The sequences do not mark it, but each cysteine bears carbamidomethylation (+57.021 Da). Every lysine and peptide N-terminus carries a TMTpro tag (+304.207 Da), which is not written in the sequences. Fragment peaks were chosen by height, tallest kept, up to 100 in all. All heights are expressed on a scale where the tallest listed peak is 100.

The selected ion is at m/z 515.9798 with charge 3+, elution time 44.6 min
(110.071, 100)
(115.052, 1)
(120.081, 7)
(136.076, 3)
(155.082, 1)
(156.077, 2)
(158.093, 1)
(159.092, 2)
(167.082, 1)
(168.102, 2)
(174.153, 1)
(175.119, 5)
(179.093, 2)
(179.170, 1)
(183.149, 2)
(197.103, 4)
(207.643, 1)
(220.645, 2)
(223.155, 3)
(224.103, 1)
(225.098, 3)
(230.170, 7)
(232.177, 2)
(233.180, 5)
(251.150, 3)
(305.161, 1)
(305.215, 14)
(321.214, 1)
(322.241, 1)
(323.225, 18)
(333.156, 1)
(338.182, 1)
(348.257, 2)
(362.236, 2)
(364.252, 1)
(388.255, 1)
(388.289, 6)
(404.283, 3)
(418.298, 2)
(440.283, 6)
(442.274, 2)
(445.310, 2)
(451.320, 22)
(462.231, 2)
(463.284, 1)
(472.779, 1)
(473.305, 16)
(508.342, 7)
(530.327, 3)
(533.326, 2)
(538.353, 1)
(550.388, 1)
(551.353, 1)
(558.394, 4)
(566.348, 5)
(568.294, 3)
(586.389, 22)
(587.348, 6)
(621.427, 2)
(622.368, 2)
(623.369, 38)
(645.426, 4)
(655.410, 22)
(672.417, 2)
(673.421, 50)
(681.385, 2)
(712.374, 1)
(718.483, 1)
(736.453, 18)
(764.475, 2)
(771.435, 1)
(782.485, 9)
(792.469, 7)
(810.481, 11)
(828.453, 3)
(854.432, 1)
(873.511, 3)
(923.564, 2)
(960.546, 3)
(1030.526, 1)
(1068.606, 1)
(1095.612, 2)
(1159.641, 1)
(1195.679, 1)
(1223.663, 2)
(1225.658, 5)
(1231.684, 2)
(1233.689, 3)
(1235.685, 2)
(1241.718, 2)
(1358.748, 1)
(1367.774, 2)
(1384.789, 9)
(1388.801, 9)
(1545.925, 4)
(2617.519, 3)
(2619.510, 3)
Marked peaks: y1 +K 451.320; y2 +G 508.342; y3 +I 621.427; y4 +P 718.483; y5 2+ +G 388.255; b1 +G 362.236; b3 +PA 530.327; b4 +G 587.348; b6 +PS 771.435; b7 +G 828.453; b10 +PIG 1095.612; precursor 1545.925; whole tag 305.215
Assignment: GPAGPSGPIGK (fairly high, 90%)
Calculated monoisotopic mass: 1544.9172 Da; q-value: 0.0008; Protein: Collagen alpha-2(I) chain (Col1a2, P02466); Protein positions: 1060-1070; Species: Rattus norvegicus; Observed mass: 1544.918 Da; Residues whose order the peaks leave open: P2-A3, P5-S6
Likely interfering peptide: PALSHLGDK, 3+, precursor 515.98. Ions: b2 473.305; y2 566.348; b3 586.389; y3 623.369; b4 673.421; y4 736.453; b5 810.481; y5 873.511; b6 923.564; y6 960.546

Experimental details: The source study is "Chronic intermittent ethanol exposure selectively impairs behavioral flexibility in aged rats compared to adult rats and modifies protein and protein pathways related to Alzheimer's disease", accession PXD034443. The sample derives from Rattus norvegicus. Sample details: material: hippocampus; time: aged (70 weeks old at start); tmt mix: ethanol gavage and water gavage rats; fraction: 9. The digest was prepared with trypsin. Tandem mass spectra were obtained on Q Exactive HF.